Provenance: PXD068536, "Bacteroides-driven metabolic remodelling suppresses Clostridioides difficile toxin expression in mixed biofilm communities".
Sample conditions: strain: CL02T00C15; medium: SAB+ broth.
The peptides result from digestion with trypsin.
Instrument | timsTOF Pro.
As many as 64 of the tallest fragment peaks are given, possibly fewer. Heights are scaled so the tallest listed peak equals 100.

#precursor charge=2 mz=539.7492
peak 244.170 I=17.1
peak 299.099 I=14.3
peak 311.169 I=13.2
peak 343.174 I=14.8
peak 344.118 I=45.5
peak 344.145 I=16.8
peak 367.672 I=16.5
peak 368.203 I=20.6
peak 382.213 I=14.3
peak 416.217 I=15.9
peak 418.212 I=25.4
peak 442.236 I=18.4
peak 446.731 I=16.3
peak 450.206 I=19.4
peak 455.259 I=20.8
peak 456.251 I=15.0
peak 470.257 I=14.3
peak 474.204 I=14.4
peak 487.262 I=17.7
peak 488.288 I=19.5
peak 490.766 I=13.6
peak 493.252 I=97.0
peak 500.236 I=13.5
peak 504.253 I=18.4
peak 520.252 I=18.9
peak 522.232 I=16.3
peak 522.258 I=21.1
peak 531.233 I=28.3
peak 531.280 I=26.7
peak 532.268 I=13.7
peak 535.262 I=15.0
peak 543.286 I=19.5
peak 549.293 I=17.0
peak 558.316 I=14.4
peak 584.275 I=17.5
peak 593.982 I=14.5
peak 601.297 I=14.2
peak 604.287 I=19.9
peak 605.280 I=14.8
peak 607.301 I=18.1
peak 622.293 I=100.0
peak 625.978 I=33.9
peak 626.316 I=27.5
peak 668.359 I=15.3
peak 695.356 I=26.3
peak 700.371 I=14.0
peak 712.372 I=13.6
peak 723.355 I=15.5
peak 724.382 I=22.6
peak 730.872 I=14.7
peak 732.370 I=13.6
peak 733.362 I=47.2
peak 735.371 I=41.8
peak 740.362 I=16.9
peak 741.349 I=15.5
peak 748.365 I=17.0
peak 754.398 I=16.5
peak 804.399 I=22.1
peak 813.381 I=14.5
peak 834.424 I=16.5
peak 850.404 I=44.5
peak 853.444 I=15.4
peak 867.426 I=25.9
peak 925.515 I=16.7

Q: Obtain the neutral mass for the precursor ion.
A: The value is 1077.484 Da, the product of (m/z − 1.00728) and 2.

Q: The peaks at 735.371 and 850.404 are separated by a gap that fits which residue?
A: A difference of 115.033 is observed; it matches aspartate (D), residue mass 115.027.

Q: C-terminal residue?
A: It is arginine (R).

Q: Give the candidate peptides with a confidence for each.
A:
* NNDIEGFNR [very high]

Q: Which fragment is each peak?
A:
ion	m/z
y5	622.29
y4	493.25
b3	344.12
y7	850.40
y6	735.37
p-NH3++	531.23
y5-H2O	604.29

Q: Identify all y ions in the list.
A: y4, y5, y6 and y7.

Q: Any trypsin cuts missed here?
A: Zero missed sites.